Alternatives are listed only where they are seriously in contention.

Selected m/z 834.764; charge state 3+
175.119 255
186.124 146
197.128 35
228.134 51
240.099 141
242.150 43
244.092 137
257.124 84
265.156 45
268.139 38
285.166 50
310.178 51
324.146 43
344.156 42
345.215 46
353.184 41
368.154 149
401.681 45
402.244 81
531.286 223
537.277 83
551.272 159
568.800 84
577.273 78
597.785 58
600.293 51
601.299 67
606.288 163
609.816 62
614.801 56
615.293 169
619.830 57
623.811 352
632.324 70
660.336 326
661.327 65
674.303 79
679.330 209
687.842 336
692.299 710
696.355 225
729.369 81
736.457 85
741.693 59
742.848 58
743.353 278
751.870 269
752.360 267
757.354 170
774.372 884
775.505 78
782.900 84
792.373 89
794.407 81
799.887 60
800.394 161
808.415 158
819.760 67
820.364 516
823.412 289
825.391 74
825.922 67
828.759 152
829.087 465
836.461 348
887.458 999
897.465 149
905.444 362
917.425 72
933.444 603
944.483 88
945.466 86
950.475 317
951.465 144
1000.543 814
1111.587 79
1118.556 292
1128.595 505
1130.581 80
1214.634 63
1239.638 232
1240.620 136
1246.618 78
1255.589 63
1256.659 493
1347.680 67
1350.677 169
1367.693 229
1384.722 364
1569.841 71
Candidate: QRYEDQLK(cam)QQQLLNEENLR [0.85]
Share of listed intensity explained: 69%
Backbone bonds with an ion: 15 of 18
Order taken from the database: Q1-R2, Y3-E4, N17-L18
Interpreted peaks: 175.119 y1, 228.134 int(LN), 242.150 int(QL), 244.092 int(DQ), 257.124 int(QQ), 268.139 b2-NH3, 285.166 b2, 401.681 b6-H2O 2+, 402.244 y3, 531.286 y4, 551.272 b8-NH3 2+, 577.273 b4, 614.801 b9-H2O 2+, 615.293 b9-NH3 2+, 619.830 y10-H2O 2+, 623.811 b9 2+, 660.336 y5, 679.330 b10-NH3 2+, 687.842 b10 2+, 692.299 b5, 743.353 b11-NH3 2+, 751.870 b11 2+, 757.354 y6-NH3, 774.372 y6, 808.415 b12 2+, 820.364 b6, 828.759 precursor-H2O 3+, 829.087 precursor-NH3 3+, 887.458 y7, 905.444 a7, 933.444 b7, 1000.543 y8, 1111.587 y9-NH3, 1118.556 b8, 1128.595 y9, 1239.638 y10-NH3, 1246.618 b9, 1256.659 y10, 1367.693 y11-NH3, 1384.722 y11, 1569.841 y12

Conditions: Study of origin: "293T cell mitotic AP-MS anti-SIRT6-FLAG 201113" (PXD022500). Material from Homo sapiens was analysed. Experimental condition: strain: HEK293T; material: cells; treatment: paclitaxel (mitotic arrest); time: mitosis; medium: DMEM with 10% fetal bovine serum; extract: anti-FLAG immunoprecipitation, in-gel digest. Peptides were generated by digestion with trypsin. MS2 spectra: HCD, acquired on Q Exactive HF.